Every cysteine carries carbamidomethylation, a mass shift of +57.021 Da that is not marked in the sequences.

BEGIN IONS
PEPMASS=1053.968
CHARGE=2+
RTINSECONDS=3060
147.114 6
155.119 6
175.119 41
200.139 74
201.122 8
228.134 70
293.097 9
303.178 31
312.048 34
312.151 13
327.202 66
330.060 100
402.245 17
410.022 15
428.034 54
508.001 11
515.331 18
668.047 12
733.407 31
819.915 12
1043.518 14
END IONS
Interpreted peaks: y1 +R at 175.119, y2 +Q at 303.178, y3 +V at 402.245, y4 +L at 515.331, y6 +SM at 733.407, b2 +NI at 228.134, b3 +V at 327.202, a2 at 200.139
Potential peptides:
* NIVLCCAAGM[+15.9949]S[+79.9663]TSMLVQR [0.50]
* NIVLCCAAGM[+15.9949]ST[+79.9663]SMLVQR [0.35]
* none of these [0.15]
These differ only in where the modification sits.

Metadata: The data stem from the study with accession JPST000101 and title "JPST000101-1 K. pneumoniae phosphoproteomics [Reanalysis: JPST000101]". Species sampled: Klebsiella pneumoniae. Sample conditions: extract: phosphopeptide enrichment. The peptides result from digestion with trypsin. Spectra from TripleTOF 5600.